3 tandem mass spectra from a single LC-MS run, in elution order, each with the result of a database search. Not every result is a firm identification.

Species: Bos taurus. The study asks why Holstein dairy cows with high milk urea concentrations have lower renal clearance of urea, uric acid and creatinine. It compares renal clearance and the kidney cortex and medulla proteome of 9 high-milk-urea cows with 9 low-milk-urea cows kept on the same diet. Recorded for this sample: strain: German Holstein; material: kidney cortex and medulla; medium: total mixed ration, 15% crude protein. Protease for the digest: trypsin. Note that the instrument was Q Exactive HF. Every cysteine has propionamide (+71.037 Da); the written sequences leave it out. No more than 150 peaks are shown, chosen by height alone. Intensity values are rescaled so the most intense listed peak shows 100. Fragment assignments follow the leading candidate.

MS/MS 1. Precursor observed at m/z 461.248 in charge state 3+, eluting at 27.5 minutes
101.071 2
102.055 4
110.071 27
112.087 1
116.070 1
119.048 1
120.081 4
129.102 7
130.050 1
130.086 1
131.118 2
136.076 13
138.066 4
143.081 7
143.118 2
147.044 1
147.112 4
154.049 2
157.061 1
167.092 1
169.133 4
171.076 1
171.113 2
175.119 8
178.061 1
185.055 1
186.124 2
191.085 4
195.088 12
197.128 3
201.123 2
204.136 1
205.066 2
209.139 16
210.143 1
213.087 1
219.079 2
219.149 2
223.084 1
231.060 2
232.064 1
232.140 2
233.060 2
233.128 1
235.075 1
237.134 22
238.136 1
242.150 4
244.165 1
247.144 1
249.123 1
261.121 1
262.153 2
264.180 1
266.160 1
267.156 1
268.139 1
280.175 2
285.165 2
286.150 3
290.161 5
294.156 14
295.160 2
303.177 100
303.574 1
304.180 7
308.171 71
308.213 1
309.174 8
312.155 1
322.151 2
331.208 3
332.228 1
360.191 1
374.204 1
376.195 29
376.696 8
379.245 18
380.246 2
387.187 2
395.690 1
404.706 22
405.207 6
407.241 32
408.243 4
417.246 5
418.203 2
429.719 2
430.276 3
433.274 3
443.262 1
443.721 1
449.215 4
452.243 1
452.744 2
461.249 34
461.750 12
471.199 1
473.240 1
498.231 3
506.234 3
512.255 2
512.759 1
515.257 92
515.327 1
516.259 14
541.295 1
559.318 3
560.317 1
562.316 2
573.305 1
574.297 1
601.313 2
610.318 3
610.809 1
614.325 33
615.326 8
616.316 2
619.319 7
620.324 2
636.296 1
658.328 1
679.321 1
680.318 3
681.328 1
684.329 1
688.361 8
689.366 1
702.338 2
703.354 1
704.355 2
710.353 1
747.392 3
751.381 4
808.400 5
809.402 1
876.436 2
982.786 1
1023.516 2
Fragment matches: -
Best candidate: unassigned

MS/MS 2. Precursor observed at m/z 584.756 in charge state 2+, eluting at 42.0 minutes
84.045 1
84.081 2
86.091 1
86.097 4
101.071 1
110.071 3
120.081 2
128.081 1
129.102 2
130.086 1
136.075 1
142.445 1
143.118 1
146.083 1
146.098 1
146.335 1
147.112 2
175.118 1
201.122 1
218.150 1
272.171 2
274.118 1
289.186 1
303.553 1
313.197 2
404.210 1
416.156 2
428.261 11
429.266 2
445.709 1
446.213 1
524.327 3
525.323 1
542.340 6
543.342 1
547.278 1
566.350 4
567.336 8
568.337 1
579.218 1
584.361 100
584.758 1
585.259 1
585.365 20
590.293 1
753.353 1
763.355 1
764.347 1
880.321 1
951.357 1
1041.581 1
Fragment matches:
110.071	immonium H
129.102	y1-H2O
84.081	immonium K-NH3
147.112	y1
416.156	b3
753.353	y6
289.186	y3
136.075	immonium Y
130.086	y1-NH3
584.758	p^2
445.709	y7^2
579.218	b4
585.259	p^2 13C
880.321	b6
590.293	y5
218.150	y2
951.357	b7
446.213	y7^2 13C
201.122	y2-NH3
404.210	y4
Best candidate: [+27.9949]-SYHYWDAAK
How sure: 0.85
Alternative assignments: nothing close

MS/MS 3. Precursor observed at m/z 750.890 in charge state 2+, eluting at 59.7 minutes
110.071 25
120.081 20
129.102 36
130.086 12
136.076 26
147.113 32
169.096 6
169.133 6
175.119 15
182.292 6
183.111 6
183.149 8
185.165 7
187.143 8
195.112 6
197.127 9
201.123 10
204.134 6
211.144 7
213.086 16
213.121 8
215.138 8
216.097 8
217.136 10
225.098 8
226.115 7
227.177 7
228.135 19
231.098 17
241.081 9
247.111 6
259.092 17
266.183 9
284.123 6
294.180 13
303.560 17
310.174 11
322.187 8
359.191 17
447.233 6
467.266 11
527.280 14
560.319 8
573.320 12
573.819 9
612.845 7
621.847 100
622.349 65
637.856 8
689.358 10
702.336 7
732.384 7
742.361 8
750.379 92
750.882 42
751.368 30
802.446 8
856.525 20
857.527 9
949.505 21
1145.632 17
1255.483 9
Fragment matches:
621.847	y10^2
622.349	y10^2 13C
129.102	y1-H2O
147.113	y1
136.076	immonium Y
110.071	immonium H
949.505	y7
120.081	immonium F
231.098	a2
259.092	b2
1145.632	y9
294.180	int(PPV)
573.320	y9^2
130.086	y1-NH3
310.174	y2
689.358	y5
197.127	int(PV)
573.819	y9^2 13C
241.081	b2-H2O
802.446	y6
560.319	y4
612.845	y10-H2O^2
447.233	y3
195.112	int(PP)
169.133	int(PV-CO)
Best candidate: EEPPVFLEIHYK
How sure: 0.99
Alternative assignments: nothing close